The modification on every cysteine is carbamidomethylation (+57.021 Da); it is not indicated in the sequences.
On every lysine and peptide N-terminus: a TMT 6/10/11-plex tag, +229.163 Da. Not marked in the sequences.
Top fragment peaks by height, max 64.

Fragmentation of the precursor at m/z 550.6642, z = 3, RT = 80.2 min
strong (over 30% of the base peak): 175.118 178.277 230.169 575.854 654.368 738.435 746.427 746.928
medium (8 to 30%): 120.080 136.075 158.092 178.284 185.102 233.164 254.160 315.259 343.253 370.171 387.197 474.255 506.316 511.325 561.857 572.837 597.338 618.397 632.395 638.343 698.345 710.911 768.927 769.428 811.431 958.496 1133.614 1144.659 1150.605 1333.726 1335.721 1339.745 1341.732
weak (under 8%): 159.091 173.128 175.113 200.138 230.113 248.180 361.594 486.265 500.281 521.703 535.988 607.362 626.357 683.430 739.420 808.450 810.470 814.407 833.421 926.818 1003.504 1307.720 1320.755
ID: IYTWKIPDR
Confidence: 0.98
Modifications: only the fixed ones; Elemental formula: C73[13C]8H126N16[15N]2O18; Calculated mass: 1648.9707 Da; Mass error: +0.1 ppm; Explained intensity: 41%; Backbone bonds with an ion: 6 of 8; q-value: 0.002; Observed mass: 1648.971 Da; Residues the ladder does not order: W4-K5, P7-D8
Identified fragments:
| m/z | ion |
|---|---|
| 136.08 | immonium Y |
| 158.09 | y1-NH3 |
| 159.09 | immonium W |
| 175.12 | y1 |
| 230.17 | intact tag |
| 315.26 | a1 |
| 343.25 | b1 |
| 370.17 | y3-NH3 |
| 387.20 | y3 |
| 500.28 | y4 |
| 506.32 | b2 |
| 572.84 | y7++ |
| 575.85 | b5++ |
| 607.36 | b3 |
| 632.40 | b6++ |
| 654.37 | y8++ |
| 683.43 | int(KIPD) |
| 738.44 | b8++ |
| 808.45 | int(YTWK) |
| 1144.66 | y7 |
| 1307.72 | y8 |

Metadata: Species listed for the study: Canis lupus familiaris and Angiostrongylus vasorum. The sample: material: serum; health: healthy; tmt channels: Angiostrongylus vasorum ESP-treated and PBS control, 5 dogs each; extract: post-polymer N-terminal peptides (TAILS). Protein digestion was performed with trypsin. Spectra were recorded on Orbitrap Fusion Lumos using HCD fragmentation.